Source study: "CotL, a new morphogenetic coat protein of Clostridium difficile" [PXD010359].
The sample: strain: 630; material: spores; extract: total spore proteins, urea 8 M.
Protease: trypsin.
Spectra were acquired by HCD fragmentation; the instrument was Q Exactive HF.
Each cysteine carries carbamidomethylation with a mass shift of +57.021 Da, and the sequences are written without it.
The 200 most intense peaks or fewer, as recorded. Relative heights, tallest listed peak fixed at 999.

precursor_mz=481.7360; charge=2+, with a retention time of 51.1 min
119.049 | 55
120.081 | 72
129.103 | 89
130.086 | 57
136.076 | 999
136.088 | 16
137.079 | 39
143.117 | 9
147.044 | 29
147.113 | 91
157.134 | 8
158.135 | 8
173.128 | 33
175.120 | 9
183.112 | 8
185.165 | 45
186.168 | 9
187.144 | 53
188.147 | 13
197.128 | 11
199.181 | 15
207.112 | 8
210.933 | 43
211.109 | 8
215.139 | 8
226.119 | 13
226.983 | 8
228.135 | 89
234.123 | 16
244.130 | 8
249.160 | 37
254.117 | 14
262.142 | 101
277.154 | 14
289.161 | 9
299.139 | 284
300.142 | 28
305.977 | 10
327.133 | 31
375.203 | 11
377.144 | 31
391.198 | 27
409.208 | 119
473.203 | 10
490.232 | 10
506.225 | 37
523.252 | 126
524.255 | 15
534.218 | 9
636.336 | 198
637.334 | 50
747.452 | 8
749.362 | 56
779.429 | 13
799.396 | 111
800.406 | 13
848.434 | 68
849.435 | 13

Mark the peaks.
147.113: y1 +K, 262.142: y2 +D, 409.208: y3 +F, 523.252: y4 +N, 636.336: y5 +I, 799.396: y6 +Y, 327.133: b2 +YY, 129.103: y1-18, 130.086: y1-17, 244.130: y2-18, 391.198: y3-18, 506.225: y4-17, 299.139: a2, 228.135: internal-IN, 249.160: internal-YI-28, 277.154: internal-YI, 375.203: internal-INF, 377.144: internal-NFD, 490.232: internal-INFD, 120.081: imm. F, 136.076: imm. Y, 137.079: imm. Y 13C, 300.142: a2 13C, 524.255: y4 13C, 637.334: y5 13C, 800.406: y6 13C

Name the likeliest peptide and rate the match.
  YYINFDK [99%]

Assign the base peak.
The ion imm. Y gives the peak at m/z 136.076; it corresponds to the immonium ion of tyrosine.

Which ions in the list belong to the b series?
b2.

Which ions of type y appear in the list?
y1, y2, y3, y4, y5 and y6.

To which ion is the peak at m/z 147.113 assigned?
The ion y1 accounts for m/z 147.113: the last residue (K), charge 1+.